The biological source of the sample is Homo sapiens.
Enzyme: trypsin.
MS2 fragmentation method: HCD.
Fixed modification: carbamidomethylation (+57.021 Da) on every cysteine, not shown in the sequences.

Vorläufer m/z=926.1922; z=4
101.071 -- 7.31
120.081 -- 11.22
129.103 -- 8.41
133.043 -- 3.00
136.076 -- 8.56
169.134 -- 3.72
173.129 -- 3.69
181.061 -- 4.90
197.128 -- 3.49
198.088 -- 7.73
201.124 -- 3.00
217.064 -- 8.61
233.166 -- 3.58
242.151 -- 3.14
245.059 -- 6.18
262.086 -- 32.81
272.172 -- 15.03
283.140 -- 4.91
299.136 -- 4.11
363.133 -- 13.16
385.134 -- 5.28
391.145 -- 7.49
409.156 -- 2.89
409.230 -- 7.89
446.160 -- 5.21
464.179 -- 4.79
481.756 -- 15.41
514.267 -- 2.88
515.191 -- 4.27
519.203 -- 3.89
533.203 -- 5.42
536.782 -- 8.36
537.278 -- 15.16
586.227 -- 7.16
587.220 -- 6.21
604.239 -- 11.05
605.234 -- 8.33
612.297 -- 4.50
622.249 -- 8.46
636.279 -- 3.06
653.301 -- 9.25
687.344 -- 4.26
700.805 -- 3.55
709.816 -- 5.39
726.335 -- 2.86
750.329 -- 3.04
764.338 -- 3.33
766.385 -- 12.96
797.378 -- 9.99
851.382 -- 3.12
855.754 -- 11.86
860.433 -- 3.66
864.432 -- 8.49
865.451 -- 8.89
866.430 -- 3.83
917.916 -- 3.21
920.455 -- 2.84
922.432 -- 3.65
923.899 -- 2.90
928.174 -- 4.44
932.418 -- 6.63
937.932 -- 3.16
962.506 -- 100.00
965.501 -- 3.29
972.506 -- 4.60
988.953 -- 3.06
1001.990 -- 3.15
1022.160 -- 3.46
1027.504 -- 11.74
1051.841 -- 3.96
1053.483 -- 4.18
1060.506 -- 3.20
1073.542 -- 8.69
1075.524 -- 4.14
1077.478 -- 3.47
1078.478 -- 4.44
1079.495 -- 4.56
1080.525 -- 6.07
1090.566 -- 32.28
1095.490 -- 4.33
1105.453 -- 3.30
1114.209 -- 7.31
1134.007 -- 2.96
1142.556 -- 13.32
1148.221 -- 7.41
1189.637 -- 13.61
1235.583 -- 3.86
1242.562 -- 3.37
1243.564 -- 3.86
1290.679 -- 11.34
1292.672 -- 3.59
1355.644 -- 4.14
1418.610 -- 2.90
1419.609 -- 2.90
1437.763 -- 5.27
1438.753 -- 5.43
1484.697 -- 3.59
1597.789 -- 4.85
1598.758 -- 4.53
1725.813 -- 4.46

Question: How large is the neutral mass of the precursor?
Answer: The m/z less the proton mass (1.00728), all multiplied by 4, is 3700.740 Da.

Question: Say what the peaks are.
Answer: 101.07 is imm Q, 120.08 is imm F, 133.04 is imm C(cam), 136.08 is imm Y, 169.13 is internal-PV-CO, 173.13 is internal-TV-CO, 197.13 is internal-PV, 198.09 is b2-CH4SO, 201.12 is internal-TV, 242.15 is internal-IQ, 245.06 is b2-NH3, 262.09 is b2, 272.17 is y2, 283.14 is internal-NAP, 299.14 is b3-CH4SO, 363.13 is b3, 385.13 is internal-PGDD, 391.15 is internal-CFT-H2O, 409.16 is internal-CFT, 409.23 is y3, 464.18 is b4, 481.76 is y8++, 533.20 is b5-H2O, 536.78 is y9-H2O++, 537.28 is y9-NH3++, 604.24 is b6-H2O, 612.30 is internal-PGDDVK, 622.25 is b6, 636.28 is y5-NH3, 653.30 is y5, 687.34 is internal-PGQYIQ, 700.81 is b14-H2O++, 709.82 is b14++, 766.39 is y6, 865.45 is y7, 866.43 is y22+++, 923.90 is b18-NH3++, 932.42 is b18++, 962.51 is y8, 988.95 is b19++, 1027.50 is y27+++, 1073.54 is y9-NH3, 1090.57 is y9, 1105.45 is b11, 1142.56 is y19++, 1189.64 is y10, 1290.68 is y11, 1418.61 is b14, 1419.61 is b14 iso1, 1437.76 is y12, 1597.79 is y13, 1725.81 is y14

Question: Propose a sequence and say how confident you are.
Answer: M(ox)NTTSAPGDDVKNAPGQYIQCFTVQPVLDEHPR
P(correct): 99%
Could also be: none

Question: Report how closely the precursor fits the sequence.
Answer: From the calculated m/z, 926.1885, an error of +4.0 ppm follows.